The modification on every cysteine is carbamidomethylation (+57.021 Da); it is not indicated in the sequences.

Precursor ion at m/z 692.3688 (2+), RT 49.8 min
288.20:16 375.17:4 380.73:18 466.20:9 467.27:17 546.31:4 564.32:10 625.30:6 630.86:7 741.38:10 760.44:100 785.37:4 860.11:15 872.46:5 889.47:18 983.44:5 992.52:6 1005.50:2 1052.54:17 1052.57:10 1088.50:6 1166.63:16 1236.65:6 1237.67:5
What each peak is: y2 288.20, y4 564.32, y6 760.44, y6^2 380.73, y7 889.47, y8 1052.54, y10 1236.65, y4-18 546.31, y7-17 872.46
Match: FALYEPVEFIR
Assignment confidence: 99%
Lower-ranked matches: none
Mods: none | Molecular formula: C68H98N14O17 | Monoisotopic mass: 1382.7234 Da | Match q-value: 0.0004 | Precursor neutral mass: 1382.723 Da

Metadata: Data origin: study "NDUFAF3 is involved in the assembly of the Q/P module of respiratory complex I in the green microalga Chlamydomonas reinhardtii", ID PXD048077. The sample analysed here came from Chlamydomonas reinhardtii. Protease used: trypsin. Tandem mass spectra were obtained on Q Exactive.